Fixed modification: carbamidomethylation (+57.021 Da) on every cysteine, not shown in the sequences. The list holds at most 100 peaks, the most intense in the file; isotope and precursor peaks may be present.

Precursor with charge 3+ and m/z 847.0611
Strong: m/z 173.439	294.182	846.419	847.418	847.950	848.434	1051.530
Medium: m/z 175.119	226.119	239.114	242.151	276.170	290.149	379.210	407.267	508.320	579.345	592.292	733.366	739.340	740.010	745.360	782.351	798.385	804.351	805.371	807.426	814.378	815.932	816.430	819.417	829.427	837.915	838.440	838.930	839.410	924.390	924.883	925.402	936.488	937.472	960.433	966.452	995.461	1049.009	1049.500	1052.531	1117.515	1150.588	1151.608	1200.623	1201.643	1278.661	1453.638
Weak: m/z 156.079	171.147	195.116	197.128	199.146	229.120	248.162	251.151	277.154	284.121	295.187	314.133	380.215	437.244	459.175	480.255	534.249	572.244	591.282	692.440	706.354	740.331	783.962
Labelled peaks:
m/z 242.151: b(2)+
m/z 276.170: y(2)-H2O+
m/z 277.154: y(2)-NH3+
m/z 294.182: y(2)+
m/z 295.187: y(2)+ isotope
m/z 379.210: b(3)+
m/z 380.215: b(3)+ isotope
m/z 407.267: y(3)+
m/z 459.175: internal-VDED
m/z 480.255: b(4)+
m/z 508.320: y(4)+
m/z 579.345: y(5)+
m/z 692.440: y(6)+
m/z 924.390: b(15)++
m/z 936.488: y(8)+
m/z 1051.530: y(9)+
m/z 1052.531: y(9)+ isotope
m/z 1150.588: y(10)+
Hits:
- IQHTM(ox)EENM(ox)DKVDEDIATLFK, very strong, 99%
PTMs: oxidation on M5 and oxidation on M9
Calculated monoisotopic mass: 2538.1618 Da
Error: -0.1 ppm
Bonds covered: 11 of 20
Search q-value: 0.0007
Protein match: Pyruvate synthase (nifJ, D5RD18)
Protein positions: 900-920
Taxon: Fusobacterium nucleatum
Precursor neutral mass: 2538.161 Da
Residues the ladder does not order: I1-Q2, M5-K11, E14-D15, F20-K21

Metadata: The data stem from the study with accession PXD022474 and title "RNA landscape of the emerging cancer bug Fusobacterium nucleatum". The biological source of the sample is Fusobacterium nucleatum subsp. nucleatum ATCC 23726. Experimental condition: strain: ATCC 23726. Digestion: trypsin. Spectra were recorded on Orbitrap Fusion using HCD fragmentation.